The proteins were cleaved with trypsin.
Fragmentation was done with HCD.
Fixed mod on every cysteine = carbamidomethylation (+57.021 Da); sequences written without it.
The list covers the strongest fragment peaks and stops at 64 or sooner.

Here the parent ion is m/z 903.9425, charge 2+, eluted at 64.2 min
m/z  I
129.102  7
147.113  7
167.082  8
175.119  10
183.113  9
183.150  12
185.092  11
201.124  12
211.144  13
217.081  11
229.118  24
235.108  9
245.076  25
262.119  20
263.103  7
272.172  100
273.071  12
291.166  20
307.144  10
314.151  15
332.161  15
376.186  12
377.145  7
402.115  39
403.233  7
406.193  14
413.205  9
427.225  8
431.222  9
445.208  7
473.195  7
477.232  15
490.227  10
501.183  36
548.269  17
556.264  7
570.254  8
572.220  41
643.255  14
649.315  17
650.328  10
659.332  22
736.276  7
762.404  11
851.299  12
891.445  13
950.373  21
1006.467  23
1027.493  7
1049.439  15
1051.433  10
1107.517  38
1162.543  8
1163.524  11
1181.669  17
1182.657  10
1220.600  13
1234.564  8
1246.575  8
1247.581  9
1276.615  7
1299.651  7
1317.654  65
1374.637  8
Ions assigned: y1 +K (147.113); y3 +GS (291.166); y4 +D (406.193); y5 +A (477.232); y6 +A (548.269); y7 +T (649.315); y8 +L (762.404); y9 +E (891.445); y10 +D (1006.467); y11 +T (1107.517); y12 +L (1220.600); y13 +P (1317.654); y13++ (659.332); b2 +LD (229.118); b3 +F (376.186); b4 +N (490.227); y1-H2O (129.102); y13-H2O (1299.651); y13-H2O++ (650.328); b5-NH3 (570.254); a2 (201.124); int DFN (377.145); int PLTDE (556.264)
Rank 1: LDFNPLTDELTAADGSK, 0.99
PTMs: none
Theoretical neutral mass: 1805.8683 Da
Mass error: +1.2 ppm
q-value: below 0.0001